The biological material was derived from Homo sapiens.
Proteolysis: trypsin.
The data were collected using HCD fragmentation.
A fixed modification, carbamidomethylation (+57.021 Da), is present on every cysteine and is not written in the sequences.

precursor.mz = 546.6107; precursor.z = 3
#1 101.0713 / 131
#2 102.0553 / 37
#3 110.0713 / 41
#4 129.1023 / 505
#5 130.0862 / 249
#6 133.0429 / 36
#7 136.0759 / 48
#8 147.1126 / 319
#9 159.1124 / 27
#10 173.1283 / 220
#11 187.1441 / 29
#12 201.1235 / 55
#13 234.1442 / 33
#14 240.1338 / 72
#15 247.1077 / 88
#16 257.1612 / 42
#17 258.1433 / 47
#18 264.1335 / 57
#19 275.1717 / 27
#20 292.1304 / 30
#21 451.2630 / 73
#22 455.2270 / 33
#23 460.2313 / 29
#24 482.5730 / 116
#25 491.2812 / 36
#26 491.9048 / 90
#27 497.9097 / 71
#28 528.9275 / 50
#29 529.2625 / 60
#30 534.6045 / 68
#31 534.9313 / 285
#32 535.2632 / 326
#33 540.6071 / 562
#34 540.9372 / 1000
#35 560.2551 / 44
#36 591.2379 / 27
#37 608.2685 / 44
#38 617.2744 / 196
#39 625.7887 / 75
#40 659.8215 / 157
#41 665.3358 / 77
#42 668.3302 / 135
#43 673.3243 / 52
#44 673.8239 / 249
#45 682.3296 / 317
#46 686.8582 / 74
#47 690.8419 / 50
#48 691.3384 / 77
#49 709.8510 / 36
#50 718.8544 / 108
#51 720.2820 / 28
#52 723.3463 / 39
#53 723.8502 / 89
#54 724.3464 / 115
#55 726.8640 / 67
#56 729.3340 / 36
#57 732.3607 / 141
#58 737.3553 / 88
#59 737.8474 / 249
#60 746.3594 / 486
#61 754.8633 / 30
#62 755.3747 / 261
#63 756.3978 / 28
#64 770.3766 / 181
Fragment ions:
101.0713,a1
102.0553,imm. E
129.1023,y1-18
130.0862,y1-17
133.0429,imm. C(cam)
136.0759,imm. Y
147.1126,y1
257.1612,y2-18
258.1433,y2-17
264.1335,a2
275.1717,y2
292.1304,b2
451.2630,y8^2+
540.6071,parent-18^3+
540.9372,parent-17^3+
560.2551,b9-17^2+
591.2379,b4-17
617.2744,b10-17^2+
625.7887,b10^2+
665.3358,y11-17^2+
673.3243,b11-18^2+
673.8239,b11-17^2+
682.3296,b11^2+
720.2820,b5-17
737.3553,b12-18^2+
737.8474,b12-17^2+
746.3594,b12^2+
755.3747,y12^2+
Candidates:
1. QYCRESGVRNLQK (99%)
Molecular formula: C67H112N24O22S
Theoretical neutral mass: 1636.8104 Da
Precursor error: -0.1 ppm
Intensity explained: 63%
Bonds covered: 6 of 12
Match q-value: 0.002
Protein's organism: Homo sapiens